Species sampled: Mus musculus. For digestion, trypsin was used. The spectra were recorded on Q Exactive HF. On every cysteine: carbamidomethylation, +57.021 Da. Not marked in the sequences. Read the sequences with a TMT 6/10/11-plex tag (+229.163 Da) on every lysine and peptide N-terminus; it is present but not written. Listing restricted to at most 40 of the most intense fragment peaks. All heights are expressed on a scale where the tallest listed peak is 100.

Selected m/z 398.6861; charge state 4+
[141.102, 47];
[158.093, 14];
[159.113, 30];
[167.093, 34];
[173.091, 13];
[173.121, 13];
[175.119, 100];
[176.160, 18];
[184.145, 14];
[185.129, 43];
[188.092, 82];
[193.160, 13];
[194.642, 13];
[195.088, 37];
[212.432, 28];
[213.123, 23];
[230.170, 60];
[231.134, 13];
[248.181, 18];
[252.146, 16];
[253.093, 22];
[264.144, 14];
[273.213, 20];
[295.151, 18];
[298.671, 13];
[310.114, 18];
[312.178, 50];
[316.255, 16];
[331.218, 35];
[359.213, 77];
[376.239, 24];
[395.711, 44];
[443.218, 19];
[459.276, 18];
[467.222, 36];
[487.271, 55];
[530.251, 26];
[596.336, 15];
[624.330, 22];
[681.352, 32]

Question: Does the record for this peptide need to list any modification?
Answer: No, nothing to report.

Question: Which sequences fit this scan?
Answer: EQHGHDESMHR (confident, 99%)

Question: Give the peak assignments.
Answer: 175.119: y1, 359.213: b1, 230.170: whole tag, 487.271: b2, 312.178: y2, 195.088: internal-HG, 467.222: b6++, 331.218: a1, 167.093: internal-HG-CO, 681.352: b4, 530.251: y4, 624.330: b3, 253.093: internal-HD, 443.218: y3, 295.151: y2-NH3, 459.276: a2, 310.114: internal-GHD, 596.336: a3, 158.093: y1-NH3